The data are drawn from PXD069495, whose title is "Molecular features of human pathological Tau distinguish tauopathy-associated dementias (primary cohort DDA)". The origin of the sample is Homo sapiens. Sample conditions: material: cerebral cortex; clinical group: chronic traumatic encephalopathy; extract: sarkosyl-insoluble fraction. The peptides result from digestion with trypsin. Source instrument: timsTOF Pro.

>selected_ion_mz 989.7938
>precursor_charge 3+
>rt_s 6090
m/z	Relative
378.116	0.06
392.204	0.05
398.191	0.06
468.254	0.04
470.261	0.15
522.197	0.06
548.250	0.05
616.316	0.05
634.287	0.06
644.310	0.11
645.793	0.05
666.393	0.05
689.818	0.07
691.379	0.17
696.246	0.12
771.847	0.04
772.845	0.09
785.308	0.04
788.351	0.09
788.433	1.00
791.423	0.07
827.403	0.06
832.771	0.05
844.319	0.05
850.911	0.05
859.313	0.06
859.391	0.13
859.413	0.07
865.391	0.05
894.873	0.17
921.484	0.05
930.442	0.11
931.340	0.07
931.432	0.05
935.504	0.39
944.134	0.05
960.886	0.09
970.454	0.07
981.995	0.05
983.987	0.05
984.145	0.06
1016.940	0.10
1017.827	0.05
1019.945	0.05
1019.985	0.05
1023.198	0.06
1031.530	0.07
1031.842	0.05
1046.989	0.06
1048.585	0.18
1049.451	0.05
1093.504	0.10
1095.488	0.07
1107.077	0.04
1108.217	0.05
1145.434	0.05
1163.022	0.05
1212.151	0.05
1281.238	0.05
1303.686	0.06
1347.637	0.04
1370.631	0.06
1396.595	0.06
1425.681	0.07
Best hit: VEQLC(+71.04)SGAAYC(+71.04)QFMDMLFPGC(+71.04)ISLK
Reliability: 0.99
Close rivals: -
Modifications: propionamide on C5, propionamide on C11 and propionamide on C21; Molecular formula: C130H203N31O38S5; Theoretical neutral mass: 2966.3509 Da; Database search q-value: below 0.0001; Organism: Homo sapiens; Neutral mass: 2966.360 Da; Order not fixed by the main ion series: V1-L4, S6-G7, Q12-F13, M14-M16, G20-K25
Ions assigned:
y7+	788.433
y8+	935.504
y9+	1048.585
y6+	691.379
b4+	470.261
b8+	859.391
b9+	930.442
b5+	644.310
b10+	1093.504
b7+	788.351
y12+	1425.681
MDM internal	378.116
y14++	850.911
y8++	468.254